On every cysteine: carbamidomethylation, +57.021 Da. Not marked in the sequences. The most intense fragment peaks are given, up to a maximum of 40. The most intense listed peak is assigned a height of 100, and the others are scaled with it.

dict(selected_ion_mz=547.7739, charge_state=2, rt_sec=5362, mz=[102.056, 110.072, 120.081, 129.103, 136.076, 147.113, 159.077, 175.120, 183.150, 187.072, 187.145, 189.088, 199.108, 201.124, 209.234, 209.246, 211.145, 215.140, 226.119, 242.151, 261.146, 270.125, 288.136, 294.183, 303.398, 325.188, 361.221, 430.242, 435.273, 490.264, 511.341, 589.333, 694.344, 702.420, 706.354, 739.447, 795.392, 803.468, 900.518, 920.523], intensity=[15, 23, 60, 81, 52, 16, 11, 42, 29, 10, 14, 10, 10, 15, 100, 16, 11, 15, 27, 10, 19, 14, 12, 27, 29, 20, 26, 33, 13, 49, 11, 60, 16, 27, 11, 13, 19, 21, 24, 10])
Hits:
#1 ADLTADVDFK, probability 99%
Modified residues: none
Formula: C48H75N11O18
Calculated monoisotopic mass: 1093.5292 Da
Intensity explained: 28%
Backbone bonds with an ion: 5 of 9
Species: Drosophila melanogaster
Cleavage: one end was not made by the enzyme
Order not fixed by the main ion series: A1-D2, A5-D8
Assigned peaks: 120.081 = imm(F) | 129.103 = y1-H2O | 147.113 = y1 | 159.077 = a2 | 187.072 = b2 | 294.183 = y2 | 490.264 = y4-H2O | 694.344 = y6 | 795.392 = y7

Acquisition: The sample was obtained from Drosophila melanogaster. The proteins had been digested by trypsin. Spectra were acquired by HCD fragmentation.